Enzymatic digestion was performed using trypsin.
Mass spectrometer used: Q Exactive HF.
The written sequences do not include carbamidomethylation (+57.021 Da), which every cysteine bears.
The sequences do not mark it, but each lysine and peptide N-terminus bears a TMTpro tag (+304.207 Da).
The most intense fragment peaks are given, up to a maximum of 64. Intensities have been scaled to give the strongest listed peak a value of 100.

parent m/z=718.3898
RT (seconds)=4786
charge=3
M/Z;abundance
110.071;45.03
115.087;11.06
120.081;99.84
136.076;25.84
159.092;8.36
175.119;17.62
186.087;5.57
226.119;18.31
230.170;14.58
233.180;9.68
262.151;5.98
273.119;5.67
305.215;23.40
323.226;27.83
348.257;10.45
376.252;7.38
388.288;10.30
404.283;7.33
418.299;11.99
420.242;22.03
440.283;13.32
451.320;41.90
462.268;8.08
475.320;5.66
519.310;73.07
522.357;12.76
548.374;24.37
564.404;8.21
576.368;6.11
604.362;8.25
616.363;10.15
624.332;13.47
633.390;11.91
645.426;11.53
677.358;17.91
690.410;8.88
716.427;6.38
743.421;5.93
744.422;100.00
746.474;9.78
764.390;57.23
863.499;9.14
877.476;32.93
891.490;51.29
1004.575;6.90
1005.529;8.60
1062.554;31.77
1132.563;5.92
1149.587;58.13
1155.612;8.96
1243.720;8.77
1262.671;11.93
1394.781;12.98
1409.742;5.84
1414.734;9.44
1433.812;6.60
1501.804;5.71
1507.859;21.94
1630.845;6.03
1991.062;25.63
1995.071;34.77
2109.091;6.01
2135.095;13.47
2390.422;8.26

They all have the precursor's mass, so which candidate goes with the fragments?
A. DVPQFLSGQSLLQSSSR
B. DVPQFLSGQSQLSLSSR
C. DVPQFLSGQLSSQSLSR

The peptide is DVPQFLSGQLSSQSLSR (C). Matched b and y ions by option: 15 for A, 15 for B and 17 for C.

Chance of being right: 99%
Ion assignments: 744.42 -> b4, 120.08 -> immonium F, 519.31 -> b2, 1149.59 -> y11, 764.39 -> y7, 891.49 -> b5, 877.48 -> y8, 1062.55 -> y10, 305.22 -> whole tag, 420.24 -> b1, 226.12 -> int. PQ, 677.36 -> y6, 175.12 -> y1, 1262.67 -> y12, 616.36 -> b3, 863.50 -> a5, 1005.53 -> y9, 462.27 -> y4, 1004.58 -> b6, 716.43 -> a4, 262.15 -> y2, 1132.56 -> y11-NH3, 1409.74 -> y13, 273.12 -> int. SGQ, 186.09 -> int. GQ